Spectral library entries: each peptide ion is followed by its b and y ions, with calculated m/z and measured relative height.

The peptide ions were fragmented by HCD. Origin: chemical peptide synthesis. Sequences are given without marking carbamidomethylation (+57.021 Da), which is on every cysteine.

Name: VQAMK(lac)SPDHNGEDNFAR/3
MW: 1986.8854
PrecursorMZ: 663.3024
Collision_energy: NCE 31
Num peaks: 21
175.12 458 y1
228.13 488 b2
299.17 157 b3
507.27 209 y4
530.23 98 y9(2+)
587.75 17 y10(2+)
622.29 166 y5
636.27 692 y11(2+)
679.79 608 y12(2+)
779.85 253 y13(2+)
798.34 5 b14(2+)
808.36 60 y7
845.37 109 y14(2+)
871.88 64 b15(2+)
880.89 999 y15(2+)
922.40 180 y8
944.92 50 y16(2+)
1059.46 180 y9
1066.50 8 b9
1271.54 243 y11
1358.57 59 y12

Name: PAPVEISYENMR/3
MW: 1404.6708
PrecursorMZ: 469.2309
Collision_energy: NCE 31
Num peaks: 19
169.10 273 b2
175.12 999 y1
266.15 44 b3
275.13 33 y4(2+)
306.16 44 y2
356.66 42 y5(2+)
365.22 411 b4
420.20 400 y3
456.72 48 y7(2+)
494.26 539 b5
549.24 543 y4
607.34 306 b6
619.30 165 y10(2+)
694.38 76 b7
712.31 493 y5
799.34 275 y6
857.44 400 b8
912.42 84 y7
1041.47 35 y8

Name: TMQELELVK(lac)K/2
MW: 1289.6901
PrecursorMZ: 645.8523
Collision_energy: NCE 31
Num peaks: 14
147.11 999 y1
233.10 193 b2
347.23 361 y2
361.15 195 b3
401.26 82 y6(2+)
446.30 288 y3
490.20 96 b4
559.38 79 y4
688.42 212 y5
801.51 134 y6
845.41 108 b7
930.55 236 y7
1058.61 154 y8
1144.59 32 b9

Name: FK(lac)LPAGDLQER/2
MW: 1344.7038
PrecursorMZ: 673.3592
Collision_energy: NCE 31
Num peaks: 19
175.12 208 y1
304.16 7 y2
348.19 836 b2
359.18 44 y6(2+)
394.70 31 y7(2+)
401.21 16 b7(2+)
432.22 22 y3
443.22 179 y8(2+)
461.28 168 b3
499.77 16 y9(2+)
545.30 170 y4
586.30 3 b10(2+)
629.37 37 b5
660.33 49 y5
717.35 145 y6
788.39 75 y7
885.44 999 y8
998.53 327 y9
1198.64 2 y10

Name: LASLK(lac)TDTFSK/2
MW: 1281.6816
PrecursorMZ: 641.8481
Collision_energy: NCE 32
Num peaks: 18
147.11 622 y1
185.13 780 b2
234.14 368 y2
272.16 384 b3
381.21 253 y3
449.73 171 y7(2+)
482.26 259 y4
506.27 62 y8(2+)
549.79 91 y9(2+)
597.29 557 y5
698.34 999 y6
801.44 24 b7
898.45 755 y7
902.48 70 b8
1011.54 188 y8
1098.57 548 y9
1136.58 45 b10
1169.60 144 y10

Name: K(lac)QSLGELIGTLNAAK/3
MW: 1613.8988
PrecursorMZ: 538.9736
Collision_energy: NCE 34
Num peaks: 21
147.11 52 y1
218.15 91 y2
289.19 78 y3
293.66 5 b5(2+)
309.18 5 y6(2+)
329.18 212 b2
358.18 9 b6(2+)
394.24 15 y8(2+)
403.23 134 y4
414.73 10 b7(2+)
416.21 80 b3
471.27 4 b8(2+)
516.31 102 y5
529.30 56 b4
586.32 63 b5
617.36 135 y6
674.38 999 y7
715.36 324 b6
787.47 205 y8
828.45 164 b7
900.55 23 y9

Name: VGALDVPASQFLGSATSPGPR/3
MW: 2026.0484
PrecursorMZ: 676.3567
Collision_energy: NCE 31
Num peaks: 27
175.12 220 y1
213.63 3 y4(2+)
228.13 294 b3
272.17 38 y2
329.19 184 y3
415.21 65 y9(2+)
426.25 333 y4
456.25 285 b5
513.28 318 y5
555.31 211 b6
614.33 384 y6
652.37 12 b7
685.36 155 y7
723.40 142 b8
736.88 31 y15(2+)
772.39 196 y8
810.44 7 b9
829.42 999 y9
900.47 25 y18(2+)
938.49 92 b10
942.50 195 y10
1085.56 71 b11
1089.57 46 y11
1217.63 25 y12
1255.67 3 b13
1304.66 17 y13
1472.75 7 y15

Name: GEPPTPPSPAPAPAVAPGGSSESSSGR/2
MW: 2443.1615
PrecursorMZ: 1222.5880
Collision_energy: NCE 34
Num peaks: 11
175.12 194 y1
482.22 49 b5
493.24 56 y5
981.98 999 y22(2+)
1007.44 283 y11
1078.48 160 y12
1129.56 665 y25(2+)
1345.63 152 y15
1513.72 270 y17
1681.81 158 y19
1962.95 118 y22